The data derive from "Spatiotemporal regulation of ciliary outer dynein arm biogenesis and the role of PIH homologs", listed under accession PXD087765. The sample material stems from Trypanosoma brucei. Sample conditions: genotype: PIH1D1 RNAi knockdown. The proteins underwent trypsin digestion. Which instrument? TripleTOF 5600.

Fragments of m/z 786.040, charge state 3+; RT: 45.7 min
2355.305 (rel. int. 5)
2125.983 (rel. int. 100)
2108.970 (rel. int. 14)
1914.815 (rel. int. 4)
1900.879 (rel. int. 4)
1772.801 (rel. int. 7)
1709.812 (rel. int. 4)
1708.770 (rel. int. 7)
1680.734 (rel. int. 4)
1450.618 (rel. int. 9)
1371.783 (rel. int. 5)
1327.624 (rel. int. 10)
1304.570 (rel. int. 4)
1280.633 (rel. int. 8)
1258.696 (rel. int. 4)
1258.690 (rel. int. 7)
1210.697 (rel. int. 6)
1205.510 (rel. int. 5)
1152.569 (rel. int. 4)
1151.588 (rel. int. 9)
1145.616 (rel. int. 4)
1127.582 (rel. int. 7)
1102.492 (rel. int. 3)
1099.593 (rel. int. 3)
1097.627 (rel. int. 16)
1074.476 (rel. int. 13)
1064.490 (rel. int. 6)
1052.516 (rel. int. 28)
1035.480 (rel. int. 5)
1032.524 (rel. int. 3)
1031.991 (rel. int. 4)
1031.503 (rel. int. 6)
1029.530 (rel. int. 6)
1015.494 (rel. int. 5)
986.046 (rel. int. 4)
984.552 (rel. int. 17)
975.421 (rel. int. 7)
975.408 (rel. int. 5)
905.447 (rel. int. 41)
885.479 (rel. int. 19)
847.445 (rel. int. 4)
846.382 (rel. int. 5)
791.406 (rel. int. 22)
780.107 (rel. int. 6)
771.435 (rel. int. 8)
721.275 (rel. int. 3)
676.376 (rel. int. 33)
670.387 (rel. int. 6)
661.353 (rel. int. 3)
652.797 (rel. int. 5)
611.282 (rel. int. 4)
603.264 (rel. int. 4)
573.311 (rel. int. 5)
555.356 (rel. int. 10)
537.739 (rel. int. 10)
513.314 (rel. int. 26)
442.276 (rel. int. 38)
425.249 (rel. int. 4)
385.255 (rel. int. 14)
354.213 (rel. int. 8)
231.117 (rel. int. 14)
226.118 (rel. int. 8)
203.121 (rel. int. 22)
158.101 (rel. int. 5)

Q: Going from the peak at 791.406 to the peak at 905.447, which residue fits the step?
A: Subtraction gives 114.041, which matches the residue mass of asparagine (N) (114.043).

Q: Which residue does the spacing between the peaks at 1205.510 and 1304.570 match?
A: Gap: 99.060 | Match: valine (V) | Residue mass: 99.068

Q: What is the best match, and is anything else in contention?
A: MVPQKPM[+15.9949]C[+45.9877]VEVFNDYAPLGR - 98%

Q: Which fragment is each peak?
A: a2 at 203.121; internal-PQ at 226.118; b2 at 231.117; internal-PQK at 354.213; y4-NH3 at 425.249; y4 at 442.276; y5 at 513.314; b10++ at 603.264; b11++ at 652.797; y6 at 676.376; internal-PM[+15.9949]C[+45.9877]VEV at 721.275; y7 at 791.406; y8 at 905.447; y9-NH3 at 1035.480; y9 at 1052.516; y10 at 1151.588; b10 at 1205.510; y11 at 1280.633; b11 at 1304.570; b14 at 1680.734; y15-CH4SO at 1708.770; y15 at 1772.801; y16 at 1900.879; b16 at 1914.815; y18-NH3 at 2108.970; y18 at 2125.983

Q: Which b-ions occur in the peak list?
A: b2, b10, b11, b14 and b16.

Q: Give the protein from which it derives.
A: Elongation factor 1-alpha 1 (TEF1, P86934), residues 392 to 411; the same sequence is also encoded elsewhere (other genes: 1).

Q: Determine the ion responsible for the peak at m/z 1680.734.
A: m/z 1680.734 = b14; the first 14 residues (MVPQKPMCVEVFND), charge 1+.